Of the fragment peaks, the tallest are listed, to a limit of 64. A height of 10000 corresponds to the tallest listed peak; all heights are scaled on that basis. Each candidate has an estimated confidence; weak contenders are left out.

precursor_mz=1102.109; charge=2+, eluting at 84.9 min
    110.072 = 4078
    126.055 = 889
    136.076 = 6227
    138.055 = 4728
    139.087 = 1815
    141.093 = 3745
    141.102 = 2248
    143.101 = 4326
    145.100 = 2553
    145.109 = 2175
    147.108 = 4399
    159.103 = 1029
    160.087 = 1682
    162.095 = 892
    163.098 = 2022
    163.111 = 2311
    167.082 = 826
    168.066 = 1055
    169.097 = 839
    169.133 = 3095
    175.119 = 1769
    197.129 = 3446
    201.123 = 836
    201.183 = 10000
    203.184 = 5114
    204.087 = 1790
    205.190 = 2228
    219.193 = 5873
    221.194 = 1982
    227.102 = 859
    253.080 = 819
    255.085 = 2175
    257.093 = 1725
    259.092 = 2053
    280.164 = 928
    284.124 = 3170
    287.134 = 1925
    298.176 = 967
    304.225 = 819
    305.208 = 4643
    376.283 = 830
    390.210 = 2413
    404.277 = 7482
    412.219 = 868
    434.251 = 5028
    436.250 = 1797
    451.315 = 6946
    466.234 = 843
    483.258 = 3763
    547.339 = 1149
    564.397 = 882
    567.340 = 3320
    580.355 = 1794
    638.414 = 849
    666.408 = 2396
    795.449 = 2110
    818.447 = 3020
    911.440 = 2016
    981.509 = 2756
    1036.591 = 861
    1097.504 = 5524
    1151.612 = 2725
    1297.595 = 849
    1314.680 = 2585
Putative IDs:
* [iTRAQ8plex]-VYVELQELVMDEK[iTRAQ8plex] [near certain, 99%]
Modified residues: an iTRAQ 8-plex tag on the N-terminus and an iTRAQ 8-plex tag on K13
Elemental formula: C85[13C]14H163N21[15N]2O30S
Intensity explained: 22%
Bonds covered: 7 of 12
From protein: Band 3 anion transport protein (SLC4A1, P02730)
Neutral mass: 2202.203 Da
Fragment ions: 136.076 is imm Y, 305.208 is intact tag, 376.283 is a_1, 404.277 is b_1, 451.315 is y_1, 567.340 is b_2, 580.355 is y_2, 638.414 is a_3, 666.408 is b_3, 795.449 is b_4, 1036.591 is b_6
Likely co-fragmented peptide: [iTRAQ8plex]-EIAEAYLGYPVTNAVITVPAYFNDSQR/3 at m/z 1102.56, with 175.119 is y_1, 390.210 is y_3, 547.339 is b_2, 818.447 is b_5, 981.509 is b_6, 1151.612 is b_8, 1314.680 is b_9

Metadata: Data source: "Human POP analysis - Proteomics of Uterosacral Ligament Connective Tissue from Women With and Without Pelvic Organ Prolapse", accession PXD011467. Sample species: Homo sapiens. Conditions of this sample: material: uterosacral ligament connective tissue. Digestion protease: trypsin. The instrument in this experiment was Q Exactive.